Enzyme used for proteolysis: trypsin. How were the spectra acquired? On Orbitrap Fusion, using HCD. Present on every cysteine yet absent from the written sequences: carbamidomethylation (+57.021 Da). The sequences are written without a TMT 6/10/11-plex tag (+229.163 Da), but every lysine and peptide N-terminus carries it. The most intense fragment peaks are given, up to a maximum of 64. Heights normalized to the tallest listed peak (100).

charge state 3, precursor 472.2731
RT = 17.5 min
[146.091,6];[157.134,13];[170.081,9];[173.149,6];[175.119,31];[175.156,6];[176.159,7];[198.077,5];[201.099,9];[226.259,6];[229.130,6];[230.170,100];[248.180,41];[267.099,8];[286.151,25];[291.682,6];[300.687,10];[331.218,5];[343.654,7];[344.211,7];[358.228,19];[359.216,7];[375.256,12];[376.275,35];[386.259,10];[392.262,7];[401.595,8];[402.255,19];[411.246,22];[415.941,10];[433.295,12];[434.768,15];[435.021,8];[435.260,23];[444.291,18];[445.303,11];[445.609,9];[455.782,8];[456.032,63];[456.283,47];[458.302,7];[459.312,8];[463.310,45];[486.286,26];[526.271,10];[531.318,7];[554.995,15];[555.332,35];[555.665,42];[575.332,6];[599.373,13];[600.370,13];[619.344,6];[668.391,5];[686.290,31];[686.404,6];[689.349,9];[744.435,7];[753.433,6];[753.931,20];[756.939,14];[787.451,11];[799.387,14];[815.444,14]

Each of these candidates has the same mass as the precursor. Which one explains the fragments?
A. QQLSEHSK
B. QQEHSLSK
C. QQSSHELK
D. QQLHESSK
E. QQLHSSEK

QQLSEHSK, labeled A. Per candidate, the matched b and y ions number 9 for A, 4 for B, 3 for C, 5 for D and 4 for E.

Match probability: 0.99
Assigned peaks:
- 230.17: cleaved tag
- 291.68: y3-H2O++
- 300.69: y3++
- 358.23: b1
- 376.28: y1
- 445.30: y2-H2O
- 463.31: y2
- 486.29: b2
- 599.37: b3
- 600.37: y3
- 668.39: b4-H2O
- 686.40: b4
- 787.45: a5
- 815.44: b5